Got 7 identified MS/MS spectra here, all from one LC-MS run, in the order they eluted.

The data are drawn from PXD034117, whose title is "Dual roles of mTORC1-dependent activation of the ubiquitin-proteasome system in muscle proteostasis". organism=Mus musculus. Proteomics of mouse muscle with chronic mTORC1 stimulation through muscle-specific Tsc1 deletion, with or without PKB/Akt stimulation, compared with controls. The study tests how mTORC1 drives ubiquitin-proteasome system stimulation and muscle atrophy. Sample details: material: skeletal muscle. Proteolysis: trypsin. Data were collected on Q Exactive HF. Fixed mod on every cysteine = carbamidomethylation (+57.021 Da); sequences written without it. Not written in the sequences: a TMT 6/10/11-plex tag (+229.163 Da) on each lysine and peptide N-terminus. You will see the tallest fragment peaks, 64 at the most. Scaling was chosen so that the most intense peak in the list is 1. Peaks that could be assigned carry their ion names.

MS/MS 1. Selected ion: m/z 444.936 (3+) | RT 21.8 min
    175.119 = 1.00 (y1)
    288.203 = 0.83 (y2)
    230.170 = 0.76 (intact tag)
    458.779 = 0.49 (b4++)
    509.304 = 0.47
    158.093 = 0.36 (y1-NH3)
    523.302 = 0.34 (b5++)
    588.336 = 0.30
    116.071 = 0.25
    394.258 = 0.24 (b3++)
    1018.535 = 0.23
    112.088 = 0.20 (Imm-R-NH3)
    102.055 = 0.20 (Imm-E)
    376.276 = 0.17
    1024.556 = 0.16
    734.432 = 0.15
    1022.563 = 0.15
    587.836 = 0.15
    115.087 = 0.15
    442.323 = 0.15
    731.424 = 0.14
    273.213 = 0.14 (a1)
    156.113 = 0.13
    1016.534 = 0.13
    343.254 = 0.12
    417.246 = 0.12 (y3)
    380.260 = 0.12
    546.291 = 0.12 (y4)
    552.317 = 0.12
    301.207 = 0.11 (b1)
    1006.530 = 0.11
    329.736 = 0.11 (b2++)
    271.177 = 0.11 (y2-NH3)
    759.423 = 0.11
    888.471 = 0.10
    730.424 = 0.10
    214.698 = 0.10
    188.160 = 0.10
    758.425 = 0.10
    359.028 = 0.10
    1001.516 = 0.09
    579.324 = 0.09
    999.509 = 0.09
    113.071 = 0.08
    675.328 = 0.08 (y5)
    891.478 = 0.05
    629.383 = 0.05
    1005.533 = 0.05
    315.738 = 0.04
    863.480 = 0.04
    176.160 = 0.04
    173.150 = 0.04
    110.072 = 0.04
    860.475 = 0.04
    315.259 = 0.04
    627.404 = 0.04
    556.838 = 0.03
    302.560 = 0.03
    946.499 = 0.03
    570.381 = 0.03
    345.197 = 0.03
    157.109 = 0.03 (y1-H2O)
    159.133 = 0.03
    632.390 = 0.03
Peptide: AKEEELR, near certain
Elemental formula: C52[13C]8H103N13[15N]2O18

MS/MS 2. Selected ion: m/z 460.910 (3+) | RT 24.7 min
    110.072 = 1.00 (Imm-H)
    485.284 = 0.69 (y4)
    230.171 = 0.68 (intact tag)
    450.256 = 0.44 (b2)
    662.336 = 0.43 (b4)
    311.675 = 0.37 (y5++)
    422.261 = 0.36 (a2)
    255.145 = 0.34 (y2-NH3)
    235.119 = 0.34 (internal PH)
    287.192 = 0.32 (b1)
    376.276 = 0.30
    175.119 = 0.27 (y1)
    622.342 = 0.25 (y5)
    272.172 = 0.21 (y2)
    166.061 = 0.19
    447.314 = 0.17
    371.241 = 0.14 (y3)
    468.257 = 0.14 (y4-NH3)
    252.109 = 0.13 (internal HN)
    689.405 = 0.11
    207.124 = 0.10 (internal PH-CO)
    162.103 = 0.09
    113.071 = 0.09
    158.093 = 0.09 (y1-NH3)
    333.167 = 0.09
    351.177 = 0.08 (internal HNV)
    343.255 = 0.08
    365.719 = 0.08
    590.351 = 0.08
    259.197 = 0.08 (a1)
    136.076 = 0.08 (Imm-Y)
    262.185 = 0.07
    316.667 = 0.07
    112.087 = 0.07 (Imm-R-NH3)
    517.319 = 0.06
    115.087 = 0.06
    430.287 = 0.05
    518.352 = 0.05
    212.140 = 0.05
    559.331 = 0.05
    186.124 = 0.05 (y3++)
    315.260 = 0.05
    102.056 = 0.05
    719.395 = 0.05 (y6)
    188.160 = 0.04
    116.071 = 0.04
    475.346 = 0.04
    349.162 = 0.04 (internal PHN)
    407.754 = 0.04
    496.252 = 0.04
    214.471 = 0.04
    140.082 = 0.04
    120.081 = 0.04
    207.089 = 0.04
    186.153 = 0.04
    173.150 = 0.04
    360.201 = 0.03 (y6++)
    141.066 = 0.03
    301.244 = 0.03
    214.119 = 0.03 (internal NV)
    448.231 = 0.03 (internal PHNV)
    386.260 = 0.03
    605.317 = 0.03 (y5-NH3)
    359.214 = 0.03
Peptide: GYPDPHNVPR, very likely
Elemental formula: C59[13C]4H94N17[15N]O17
From protein: Nidogen-1 (Nid1, P10493)

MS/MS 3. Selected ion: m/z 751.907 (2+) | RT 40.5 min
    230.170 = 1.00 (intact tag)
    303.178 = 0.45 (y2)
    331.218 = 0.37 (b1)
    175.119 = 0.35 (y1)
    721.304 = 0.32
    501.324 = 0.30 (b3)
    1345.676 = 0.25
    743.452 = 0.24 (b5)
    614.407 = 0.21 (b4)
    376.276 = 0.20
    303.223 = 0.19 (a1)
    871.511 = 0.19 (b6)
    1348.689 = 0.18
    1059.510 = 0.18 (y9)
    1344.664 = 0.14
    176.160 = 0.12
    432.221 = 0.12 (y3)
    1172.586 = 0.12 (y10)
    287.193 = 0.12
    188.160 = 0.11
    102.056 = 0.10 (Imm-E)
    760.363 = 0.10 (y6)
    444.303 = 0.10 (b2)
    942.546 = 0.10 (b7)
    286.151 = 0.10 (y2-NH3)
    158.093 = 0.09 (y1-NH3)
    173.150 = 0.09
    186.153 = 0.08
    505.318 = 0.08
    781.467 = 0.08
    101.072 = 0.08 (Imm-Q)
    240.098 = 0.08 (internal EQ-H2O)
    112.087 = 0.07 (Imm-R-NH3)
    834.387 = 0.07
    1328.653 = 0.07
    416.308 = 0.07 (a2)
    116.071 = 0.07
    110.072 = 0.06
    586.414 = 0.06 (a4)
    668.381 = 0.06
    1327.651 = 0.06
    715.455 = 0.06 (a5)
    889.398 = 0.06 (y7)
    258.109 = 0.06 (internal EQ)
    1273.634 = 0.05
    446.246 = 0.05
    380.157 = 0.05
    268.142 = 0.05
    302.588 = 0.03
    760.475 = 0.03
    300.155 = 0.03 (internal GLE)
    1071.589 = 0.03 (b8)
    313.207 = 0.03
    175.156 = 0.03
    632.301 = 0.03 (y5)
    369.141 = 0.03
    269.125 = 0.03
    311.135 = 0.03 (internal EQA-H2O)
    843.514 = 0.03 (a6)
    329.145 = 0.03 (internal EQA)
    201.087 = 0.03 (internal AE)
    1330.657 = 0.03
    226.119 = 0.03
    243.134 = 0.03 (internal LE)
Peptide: TLGLEQAEEQR, near certain
Elemental formula: C60[13C]4H108N17[15N]O23
From protein: Kelch-like protein 40 (Klhl40, Q9D783)

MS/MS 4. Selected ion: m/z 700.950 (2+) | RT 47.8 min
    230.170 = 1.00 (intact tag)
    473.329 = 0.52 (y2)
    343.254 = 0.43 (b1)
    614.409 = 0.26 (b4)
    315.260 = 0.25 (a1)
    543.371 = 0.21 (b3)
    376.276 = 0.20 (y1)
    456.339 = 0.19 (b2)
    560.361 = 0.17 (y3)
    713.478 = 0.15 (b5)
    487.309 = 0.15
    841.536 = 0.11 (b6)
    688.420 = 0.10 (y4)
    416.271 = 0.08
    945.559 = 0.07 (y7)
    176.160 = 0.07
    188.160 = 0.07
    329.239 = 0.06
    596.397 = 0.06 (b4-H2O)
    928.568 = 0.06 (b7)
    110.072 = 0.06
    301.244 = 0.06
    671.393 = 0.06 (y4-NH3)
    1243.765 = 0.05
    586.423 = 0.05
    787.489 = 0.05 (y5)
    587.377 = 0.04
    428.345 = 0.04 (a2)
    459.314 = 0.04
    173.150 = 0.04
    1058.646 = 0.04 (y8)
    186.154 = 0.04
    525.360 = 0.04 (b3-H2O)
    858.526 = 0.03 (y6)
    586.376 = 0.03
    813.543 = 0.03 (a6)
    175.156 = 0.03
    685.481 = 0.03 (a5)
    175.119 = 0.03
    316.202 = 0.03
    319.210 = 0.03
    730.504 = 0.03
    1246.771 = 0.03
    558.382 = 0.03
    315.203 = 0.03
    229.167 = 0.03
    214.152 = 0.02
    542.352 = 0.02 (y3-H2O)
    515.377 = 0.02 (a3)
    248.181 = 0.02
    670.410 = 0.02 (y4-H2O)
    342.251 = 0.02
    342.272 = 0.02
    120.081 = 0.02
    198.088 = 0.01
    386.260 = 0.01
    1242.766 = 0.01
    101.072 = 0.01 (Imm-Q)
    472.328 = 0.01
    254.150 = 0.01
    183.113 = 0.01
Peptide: LISAVQSPK, near certain
Elemental formula: C58[13C]8H115N13[15N]2O17
From protein: Nascent polypeptide-associated complex subunit alpha, muscle-specific form (Naca, P70670)

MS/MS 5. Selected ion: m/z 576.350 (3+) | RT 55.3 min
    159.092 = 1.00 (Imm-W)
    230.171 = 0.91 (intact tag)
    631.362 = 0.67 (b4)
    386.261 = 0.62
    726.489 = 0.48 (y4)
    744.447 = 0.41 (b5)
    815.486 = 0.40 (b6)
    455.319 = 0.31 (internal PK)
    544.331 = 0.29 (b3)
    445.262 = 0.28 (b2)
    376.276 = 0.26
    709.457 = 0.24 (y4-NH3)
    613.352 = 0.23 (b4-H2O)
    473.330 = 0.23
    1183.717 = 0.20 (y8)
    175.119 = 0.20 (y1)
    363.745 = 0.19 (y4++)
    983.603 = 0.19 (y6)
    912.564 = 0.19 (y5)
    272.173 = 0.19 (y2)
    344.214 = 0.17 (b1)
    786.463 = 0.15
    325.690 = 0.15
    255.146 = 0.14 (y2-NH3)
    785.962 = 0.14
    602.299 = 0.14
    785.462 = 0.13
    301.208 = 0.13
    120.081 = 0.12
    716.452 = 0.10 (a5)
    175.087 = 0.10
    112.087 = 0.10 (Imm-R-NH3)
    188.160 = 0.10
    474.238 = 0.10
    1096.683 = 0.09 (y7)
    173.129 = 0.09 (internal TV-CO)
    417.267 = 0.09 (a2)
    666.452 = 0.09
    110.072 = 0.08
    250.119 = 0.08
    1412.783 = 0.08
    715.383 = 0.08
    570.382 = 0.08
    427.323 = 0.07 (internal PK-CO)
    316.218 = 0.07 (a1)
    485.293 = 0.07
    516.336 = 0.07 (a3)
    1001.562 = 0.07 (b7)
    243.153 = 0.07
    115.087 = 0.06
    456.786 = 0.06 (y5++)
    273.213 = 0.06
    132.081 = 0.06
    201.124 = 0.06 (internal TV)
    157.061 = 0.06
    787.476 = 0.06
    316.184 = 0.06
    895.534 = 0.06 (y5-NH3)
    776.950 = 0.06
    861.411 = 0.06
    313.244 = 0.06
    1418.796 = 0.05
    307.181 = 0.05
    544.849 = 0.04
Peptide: NTVSLAWPKPR, near certain
Elemental formula: C74[13C]8H133N19[15N]2O19
From protein: Titin (Ttn, A2ASS6)

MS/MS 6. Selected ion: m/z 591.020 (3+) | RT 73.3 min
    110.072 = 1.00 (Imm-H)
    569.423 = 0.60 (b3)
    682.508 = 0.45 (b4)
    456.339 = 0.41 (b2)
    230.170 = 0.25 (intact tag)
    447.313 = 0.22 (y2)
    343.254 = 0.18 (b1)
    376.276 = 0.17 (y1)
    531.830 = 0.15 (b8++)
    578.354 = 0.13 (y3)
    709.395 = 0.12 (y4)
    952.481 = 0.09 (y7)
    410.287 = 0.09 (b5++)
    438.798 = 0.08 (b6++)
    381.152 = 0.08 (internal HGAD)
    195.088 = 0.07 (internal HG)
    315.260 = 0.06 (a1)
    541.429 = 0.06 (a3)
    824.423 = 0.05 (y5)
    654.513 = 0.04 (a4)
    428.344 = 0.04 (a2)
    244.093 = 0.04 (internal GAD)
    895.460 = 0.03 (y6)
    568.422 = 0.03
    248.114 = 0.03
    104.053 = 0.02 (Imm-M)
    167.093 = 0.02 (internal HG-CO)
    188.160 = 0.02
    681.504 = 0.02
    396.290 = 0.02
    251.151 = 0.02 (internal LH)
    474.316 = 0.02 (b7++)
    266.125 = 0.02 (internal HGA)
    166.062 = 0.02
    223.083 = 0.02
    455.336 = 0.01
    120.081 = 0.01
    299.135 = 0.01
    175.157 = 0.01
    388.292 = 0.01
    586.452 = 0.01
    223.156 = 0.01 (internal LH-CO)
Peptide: LLLLHGADMMAK, near certain
Elemental formula: C74[13C]8H141N17[15N]2O19S2
From protein: Ankyrin repeat domain-containing protein 2 (Ankrd2, Q9WV06)

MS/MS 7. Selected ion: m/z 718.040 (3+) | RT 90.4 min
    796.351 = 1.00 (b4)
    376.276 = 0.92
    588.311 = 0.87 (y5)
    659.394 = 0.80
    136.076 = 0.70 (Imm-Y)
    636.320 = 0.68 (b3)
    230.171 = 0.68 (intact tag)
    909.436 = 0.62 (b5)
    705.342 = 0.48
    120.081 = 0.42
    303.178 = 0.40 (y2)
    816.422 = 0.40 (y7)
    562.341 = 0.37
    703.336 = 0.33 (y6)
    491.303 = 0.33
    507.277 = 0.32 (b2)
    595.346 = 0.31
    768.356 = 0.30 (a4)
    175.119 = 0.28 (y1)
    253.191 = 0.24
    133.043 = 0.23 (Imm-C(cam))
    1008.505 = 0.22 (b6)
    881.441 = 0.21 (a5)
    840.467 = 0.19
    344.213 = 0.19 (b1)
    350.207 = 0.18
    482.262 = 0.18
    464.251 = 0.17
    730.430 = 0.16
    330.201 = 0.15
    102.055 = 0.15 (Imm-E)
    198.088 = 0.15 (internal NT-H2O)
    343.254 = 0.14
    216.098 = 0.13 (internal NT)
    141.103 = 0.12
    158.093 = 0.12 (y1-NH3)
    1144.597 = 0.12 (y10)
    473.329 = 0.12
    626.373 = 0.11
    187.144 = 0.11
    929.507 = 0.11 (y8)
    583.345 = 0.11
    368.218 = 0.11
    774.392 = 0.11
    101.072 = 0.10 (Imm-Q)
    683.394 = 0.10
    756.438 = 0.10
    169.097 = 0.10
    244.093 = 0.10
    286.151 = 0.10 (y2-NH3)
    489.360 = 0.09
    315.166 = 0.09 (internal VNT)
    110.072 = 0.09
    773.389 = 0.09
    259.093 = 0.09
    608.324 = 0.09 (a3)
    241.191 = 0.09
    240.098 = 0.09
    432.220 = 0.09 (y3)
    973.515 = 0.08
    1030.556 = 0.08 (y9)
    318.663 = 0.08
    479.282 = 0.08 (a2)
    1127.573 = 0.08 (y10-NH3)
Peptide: NYECLVNTLLDGVEQR, near certain
Elemental formula: C89[13C]4H151N24[15N]O31S
From protein: Proteasome activator complex subunit 4 (Psme4, Q5SSW2)